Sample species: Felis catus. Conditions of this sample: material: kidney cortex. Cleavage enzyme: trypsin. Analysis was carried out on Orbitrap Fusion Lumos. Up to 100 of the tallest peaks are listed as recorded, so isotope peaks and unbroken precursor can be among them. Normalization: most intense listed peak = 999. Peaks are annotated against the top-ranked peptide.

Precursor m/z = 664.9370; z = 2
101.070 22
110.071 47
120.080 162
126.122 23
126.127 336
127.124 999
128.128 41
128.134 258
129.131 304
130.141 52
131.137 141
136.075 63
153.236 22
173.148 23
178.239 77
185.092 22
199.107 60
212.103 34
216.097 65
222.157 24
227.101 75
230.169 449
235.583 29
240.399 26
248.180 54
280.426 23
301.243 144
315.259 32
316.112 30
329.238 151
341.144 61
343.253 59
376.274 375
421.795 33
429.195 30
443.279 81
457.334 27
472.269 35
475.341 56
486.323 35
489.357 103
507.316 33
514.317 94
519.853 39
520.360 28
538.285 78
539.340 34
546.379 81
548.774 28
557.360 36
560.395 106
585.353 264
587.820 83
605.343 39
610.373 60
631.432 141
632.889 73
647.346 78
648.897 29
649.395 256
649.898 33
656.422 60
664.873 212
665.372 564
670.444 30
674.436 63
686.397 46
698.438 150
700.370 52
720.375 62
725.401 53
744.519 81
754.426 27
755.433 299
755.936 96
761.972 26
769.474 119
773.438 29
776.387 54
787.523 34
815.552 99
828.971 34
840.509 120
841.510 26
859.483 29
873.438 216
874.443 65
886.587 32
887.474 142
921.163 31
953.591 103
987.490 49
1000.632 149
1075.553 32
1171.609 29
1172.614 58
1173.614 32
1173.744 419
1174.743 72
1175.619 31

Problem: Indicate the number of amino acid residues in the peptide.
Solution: Residue count: 8.

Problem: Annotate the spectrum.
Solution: 376.274 y1 +K(tmt), 489.357 y2 +L, 560.395 y3 +A, 674.436 y4 +N, 1000.632 y7 +LVN, 329.238 b1 +(tmt)-V, 769.474 b5, 840.509 b6 +A, 953.591 b7 +L, 301.243 a1, 656.422 precursor-NH3++, 230.169 tag ion, 126.122 reporter ion, 126.127 reporter ion, 127.124 reporter ion, 128.128 reporter ion, 128.134 reporter ion, 129.131 reporter ion, 130.141 reporter ion, 131.137 reporter ion, 841.510 b6 isotope

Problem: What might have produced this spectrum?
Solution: (tmt)-VLVNNALK(tmt) (prob. 99%)

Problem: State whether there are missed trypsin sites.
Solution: There are none.